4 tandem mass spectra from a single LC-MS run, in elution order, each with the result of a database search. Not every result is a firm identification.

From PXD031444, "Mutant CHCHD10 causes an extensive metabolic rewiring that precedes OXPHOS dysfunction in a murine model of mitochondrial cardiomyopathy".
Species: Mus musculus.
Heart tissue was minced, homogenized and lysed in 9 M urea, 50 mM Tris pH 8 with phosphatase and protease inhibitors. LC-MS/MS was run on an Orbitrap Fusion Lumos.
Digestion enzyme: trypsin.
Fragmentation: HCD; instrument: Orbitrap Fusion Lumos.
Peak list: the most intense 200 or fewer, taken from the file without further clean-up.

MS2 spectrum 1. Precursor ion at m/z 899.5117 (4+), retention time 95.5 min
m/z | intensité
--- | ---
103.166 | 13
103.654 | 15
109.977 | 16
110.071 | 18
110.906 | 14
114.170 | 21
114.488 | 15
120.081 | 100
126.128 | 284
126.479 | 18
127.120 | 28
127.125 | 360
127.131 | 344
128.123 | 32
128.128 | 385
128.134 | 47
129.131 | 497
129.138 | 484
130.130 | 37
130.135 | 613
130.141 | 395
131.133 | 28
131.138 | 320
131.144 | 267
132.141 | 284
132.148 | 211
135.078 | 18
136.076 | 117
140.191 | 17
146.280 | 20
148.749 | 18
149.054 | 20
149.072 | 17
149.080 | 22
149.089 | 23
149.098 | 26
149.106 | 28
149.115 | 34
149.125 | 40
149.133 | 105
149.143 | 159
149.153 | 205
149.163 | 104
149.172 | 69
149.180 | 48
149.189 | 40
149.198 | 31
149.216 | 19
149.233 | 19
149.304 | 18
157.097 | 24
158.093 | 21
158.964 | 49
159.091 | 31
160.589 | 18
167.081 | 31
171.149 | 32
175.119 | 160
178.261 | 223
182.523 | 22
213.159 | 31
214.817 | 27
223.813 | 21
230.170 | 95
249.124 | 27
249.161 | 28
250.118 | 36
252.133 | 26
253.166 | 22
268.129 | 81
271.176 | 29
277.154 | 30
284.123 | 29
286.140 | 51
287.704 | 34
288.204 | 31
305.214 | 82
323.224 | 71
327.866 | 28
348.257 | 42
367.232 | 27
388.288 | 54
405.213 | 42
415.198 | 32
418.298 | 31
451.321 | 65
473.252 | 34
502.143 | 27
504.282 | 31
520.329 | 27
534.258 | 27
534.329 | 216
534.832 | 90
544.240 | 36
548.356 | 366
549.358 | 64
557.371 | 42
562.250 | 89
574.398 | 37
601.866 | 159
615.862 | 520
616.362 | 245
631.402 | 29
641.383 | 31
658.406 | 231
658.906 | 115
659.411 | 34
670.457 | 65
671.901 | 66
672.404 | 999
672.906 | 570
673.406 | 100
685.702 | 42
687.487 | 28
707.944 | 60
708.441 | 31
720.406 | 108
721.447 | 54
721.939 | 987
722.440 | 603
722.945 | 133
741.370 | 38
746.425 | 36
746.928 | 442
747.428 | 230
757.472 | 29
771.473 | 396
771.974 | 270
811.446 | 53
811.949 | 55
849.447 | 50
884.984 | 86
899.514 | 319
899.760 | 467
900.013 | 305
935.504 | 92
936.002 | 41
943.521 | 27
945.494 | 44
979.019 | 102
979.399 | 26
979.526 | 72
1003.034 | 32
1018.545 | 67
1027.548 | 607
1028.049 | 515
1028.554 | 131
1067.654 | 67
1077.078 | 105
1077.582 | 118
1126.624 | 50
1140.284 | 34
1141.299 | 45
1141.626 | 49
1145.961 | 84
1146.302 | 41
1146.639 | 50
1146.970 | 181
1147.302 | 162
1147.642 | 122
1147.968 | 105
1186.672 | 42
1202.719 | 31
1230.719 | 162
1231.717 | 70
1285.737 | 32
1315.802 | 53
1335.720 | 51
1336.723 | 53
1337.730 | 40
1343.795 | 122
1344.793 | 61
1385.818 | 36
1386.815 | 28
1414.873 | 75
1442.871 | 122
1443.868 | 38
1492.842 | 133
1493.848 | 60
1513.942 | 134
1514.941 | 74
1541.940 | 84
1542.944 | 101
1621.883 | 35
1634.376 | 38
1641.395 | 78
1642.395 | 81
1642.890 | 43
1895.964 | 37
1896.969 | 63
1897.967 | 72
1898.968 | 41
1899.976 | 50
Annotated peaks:
120.081 → imm(F)
126.128 → reporter ion
127.120 → reporter ion
127.125 → reporter ion
127.131 → reporter ion
128.123 → reporter ion
128.128 → reporter ion
128.134 → reporter ion
129.131 → reporter ion
129.138 → reporter ion
130.130 → reporter ion
130.135 → reporter ion
130.141 → reporter ion
131.133 → reporter ion
131.138 → reporter ion
131.144 → reporter ion
132.141 → reporter ion
132.148 → reporter ion
136.076 → imm(Y)
158.093 → y1-NH3+
175.119 → y1+
213.159 → int(IV)
249.124 → int(TF)
249.161 → int(YI-CO)
252.133 → int(PPG)
268.129 → int(PST-H2O)
271.176 → y2-NH3+
277.154 → int(YI)
284.123 → int(PGE)
286.140 → int(PST)
287.704 → b2++
305.214 → whole tag
418.298 → b1+
534.329 → b7++
534.832 → b7++ iso1
544.240 → int(PPGEY)
548.356 → y4+
549.358 → y4+ iso1
557.371 → b2-NH3+
562.250 → int(PSTFE)
574.398 → b2+
615.862 → b8++
616.362 → b8++ iso1
641.383 → y8++
670.457 → b3-NH3+
672.404 → b9++
672.906 → b9++ iso1
673.406 → b9++ iso2
687.487 → b3+
720.406 → y6+
721.939 → b10++
722.440 → b10++ iso1
722.945 → b10++ iso2
746.928 → y10++
747.428 → y10++ iso1
771.473 → b11++
771.974 → b11++ iso1
811.446 → y11++
811.949 → y11++ iso1
849.447 → y7+
884.984 → y12++
899.514 → parent++++
899.760 → parent++++ iso1
900.013 → parent++++ iso2
935.504 → y13++
936.002 → y13++ iso1
945.494 → int(PNK(tmtpro)EGD)
979.019 → y14++
979.526 → y14++ iso1
1018.545 → y15-H2O++
1027.548 → y15++
1028.049 → y15++ iso1
1028.554 → y15++ iso2
1067.654 → b7+
1077.078 → y16++
1077.582 → y16++ iso1
1126.624 → y17++
1202.719 → a8+
1230.719 → b8+
1231.717 → b8+ iso1
1315.802 → a9+
1343.795 → b9+
1344.793 → b9+ iso1
1414.873 → a10+
1442.871 → b10+
1443.868 → b10+ iso1
1492.842 → y10+
1493.848 → y10+ iso1
1513.942 → a11+
1514.941 → a11+ iso1
1541.940 → b11+
1542.944 → b11+ iso1
1621.883 → y11+
Possible sequences:
* (tmtpro)-IRLPPGEYIVVPSTFEPNK(tmtpro)EGDFLLR - high, 99%
Mods: a TMTpro tag on the N-terminus and a TMTpro tag on K19
Explained intensity: 77%
Species: Mus musculus
Order not shown by the fragments: P4-E7, P17-N18, G21-D22, F23-L25

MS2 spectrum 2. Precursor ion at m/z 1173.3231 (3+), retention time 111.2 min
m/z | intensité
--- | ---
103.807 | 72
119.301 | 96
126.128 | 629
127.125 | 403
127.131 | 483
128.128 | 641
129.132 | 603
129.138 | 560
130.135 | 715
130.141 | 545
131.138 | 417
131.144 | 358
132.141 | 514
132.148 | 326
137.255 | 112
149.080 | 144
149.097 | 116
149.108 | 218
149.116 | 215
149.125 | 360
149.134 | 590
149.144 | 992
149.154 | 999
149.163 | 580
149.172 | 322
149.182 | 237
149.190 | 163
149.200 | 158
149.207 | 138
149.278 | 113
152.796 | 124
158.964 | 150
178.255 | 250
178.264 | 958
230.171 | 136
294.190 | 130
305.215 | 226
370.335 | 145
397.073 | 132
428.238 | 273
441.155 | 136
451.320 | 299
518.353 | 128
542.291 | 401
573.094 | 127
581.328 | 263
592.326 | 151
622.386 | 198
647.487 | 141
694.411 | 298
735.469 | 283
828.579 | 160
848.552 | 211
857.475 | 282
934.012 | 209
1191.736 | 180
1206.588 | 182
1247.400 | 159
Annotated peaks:
126.128 → reporter ion
127.125 → reporter ion
127.131 → reporter ion
128.128 → reporter ion
129.132 → reporter ion
129.138 → reporter ion
130.135 → reporter ion
130.141 → reporter ion
131.138 → reporter ion
131.144 → reporter ion
132.141 → reporter ion
132.148 → reporter ion
305.215 → whole tag
451.320 → y1+
581.328 → b2+
622.386 → y3+
694.411 → b3+
735.469 → y4+
848.552 → y5+
857.475 → b4+
934.012 → b10++
1191.736 → y8+
Possible sequences:
* (tmtpro)-EFIYYADVK(tmtpro)EPESFPFVILGNK(tmtpro) - fairly high, 90%
Mods: a TMTpro tag on the N-terminus, a TMTpro tag on K9 and a TMTpro tag on K22
Explained intensity: 48%
Order not shown by the fragments: E1-F2, Y5-E10, P11-F14, P15-V17, G20-N21

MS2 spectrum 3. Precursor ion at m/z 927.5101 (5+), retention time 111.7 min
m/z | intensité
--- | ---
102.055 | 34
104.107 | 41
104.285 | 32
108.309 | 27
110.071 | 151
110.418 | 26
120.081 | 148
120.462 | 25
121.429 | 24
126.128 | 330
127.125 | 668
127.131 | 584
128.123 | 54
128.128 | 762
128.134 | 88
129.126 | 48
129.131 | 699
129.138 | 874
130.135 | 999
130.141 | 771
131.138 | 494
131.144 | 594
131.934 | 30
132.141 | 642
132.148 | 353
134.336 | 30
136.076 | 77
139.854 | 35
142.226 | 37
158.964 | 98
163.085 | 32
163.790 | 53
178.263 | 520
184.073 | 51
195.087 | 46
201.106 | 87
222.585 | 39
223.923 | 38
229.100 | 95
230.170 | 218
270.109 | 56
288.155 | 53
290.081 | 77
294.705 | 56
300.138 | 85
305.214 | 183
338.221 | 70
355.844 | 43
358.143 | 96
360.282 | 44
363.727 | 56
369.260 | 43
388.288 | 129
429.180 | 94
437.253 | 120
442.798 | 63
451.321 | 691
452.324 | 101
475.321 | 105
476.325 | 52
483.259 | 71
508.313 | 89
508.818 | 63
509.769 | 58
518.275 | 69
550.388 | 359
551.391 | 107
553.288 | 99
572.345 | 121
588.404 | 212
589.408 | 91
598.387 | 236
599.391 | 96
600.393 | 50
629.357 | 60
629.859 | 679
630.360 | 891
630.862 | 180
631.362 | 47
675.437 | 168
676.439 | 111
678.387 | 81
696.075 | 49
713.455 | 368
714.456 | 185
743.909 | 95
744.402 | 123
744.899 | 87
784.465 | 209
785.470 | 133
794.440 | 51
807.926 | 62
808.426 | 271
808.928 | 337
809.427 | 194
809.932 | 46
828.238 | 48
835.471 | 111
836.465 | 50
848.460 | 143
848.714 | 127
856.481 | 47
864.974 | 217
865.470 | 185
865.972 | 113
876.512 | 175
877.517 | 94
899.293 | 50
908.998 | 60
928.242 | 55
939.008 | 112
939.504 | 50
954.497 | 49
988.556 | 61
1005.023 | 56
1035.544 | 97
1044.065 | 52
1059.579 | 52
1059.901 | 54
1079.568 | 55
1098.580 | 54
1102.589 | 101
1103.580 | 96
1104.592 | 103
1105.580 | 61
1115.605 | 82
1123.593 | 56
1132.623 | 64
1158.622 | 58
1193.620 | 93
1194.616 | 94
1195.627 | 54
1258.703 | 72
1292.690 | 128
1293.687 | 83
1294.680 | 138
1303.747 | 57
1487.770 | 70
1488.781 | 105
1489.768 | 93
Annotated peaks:
102.055 → imm(E)
110.071 → imm(H)
120.081 → imm(F)
126.128 → reporter ion
127.125 → reporter ion
127.131 → reporter ion
128.123 → reporter ion
128.128 → reporter ion
128.134 → reporter ion
129.126 → reporter ion
129.131 → reporter ion
129.138 → reporter ion
130.135 → reporter ion
130.141 → reporter ion
131.138 → reporter ion
131.144 → reporter ion
132.141 → reporter ion
132.148 → reporter ion
136.076 → imm(Y)
305.214 → whole tag
358.143 → int(PME)
369.260 → b1++
442.798 → b2++
451.321 → y1+
452.324 → y1+ iso1
508.313 → b3++
508.818 → b3++ iso1
550.388 → y2+
551.391 → y2+ iso1
572.345 → b4++
629.859 → b5++
630.360 → b5++ iso1
630.862 → b5++ iso2
631.362 → b5++ iso3
678.387 → b6++
713.455 → y3+
714.456 → y3+ iso1
743.909 → b7++
808.426 → b8++
808.928 → b8++ iso1
809.427 → b8++ iso2
809.932 → b8++ iso3
864.974 → b9++
865.470 → b9++ iso1
865.972 → b9++ iso2
876.512 → y4+
877.517 → y4+ iso1
1115.605 → y6-NH3+
1132.623 → y6+
1258.703 → b5+
Possible sequences:
* (tmtpro)-K(tmtpro)FMQDPMEIFVDDETK(tmtpro)LTLHGLQQYYVK(tmtpro) - high, 99%
Mods: a TMTpro tag on the N-terminus, a TMTpro tag on K1, a TMTpro tag on K16 and a TMTpro tag on K28
Explained intensity: 66%
Species: Mus musculus
Order not shown by the fragments: F10-L22

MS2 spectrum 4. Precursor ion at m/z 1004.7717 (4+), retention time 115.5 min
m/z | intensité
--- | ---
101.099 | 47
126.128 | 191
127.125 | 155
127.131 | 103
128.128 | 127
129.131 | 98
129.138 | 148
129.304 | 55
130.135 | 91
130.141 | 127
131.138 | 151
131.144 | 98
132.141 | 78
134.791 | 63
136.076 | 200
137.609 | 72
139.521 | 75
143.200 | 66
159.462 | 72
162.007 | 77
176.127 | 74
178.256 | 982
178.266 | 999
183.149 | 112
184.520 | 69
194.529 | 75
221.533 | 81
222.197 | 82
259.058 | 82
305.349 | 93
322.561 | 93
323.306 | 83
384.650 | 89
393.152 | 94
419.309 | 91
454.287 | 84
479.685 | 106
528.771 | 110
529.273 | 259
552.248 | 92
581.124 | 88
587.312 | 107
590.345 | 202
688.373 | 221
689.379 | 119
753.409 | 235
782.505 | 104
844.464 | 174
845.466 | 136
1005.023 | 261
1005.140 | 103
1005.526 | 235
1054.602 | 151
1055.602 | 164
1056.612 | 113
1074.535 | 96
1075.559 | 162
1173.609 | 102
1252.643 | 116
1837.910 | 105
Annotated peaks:
126.128 → reporter ion
127.125 → reporter ion
127.131 → reporter ion
128.128 → reporter ion
129.131 → reporter ion
129.138 → reporter ion
130.135 → reporter ion
130.141 → reporter ion
131.138 → reporter ion
131.144 → reporter ion
132.141 → reporter ion
136.076 → imm(Y)
590.345 → b3+
688.373 → y8+
689.379 → y8+ iso1
753.409 → b4+
844.464 → y10+
845.466 → y10+ iso1
1054.602 → y12+
1055.602 → y12+ iso1
1056.612 → y12+ iso2
1074.535 → b7+
1173.609 → b8+
Possible sequences:
* (tmtpro)-GLDYYTGVIYEAVLLQM(ox)PTQAGEEPLGVGSIAAGGR - low, 60%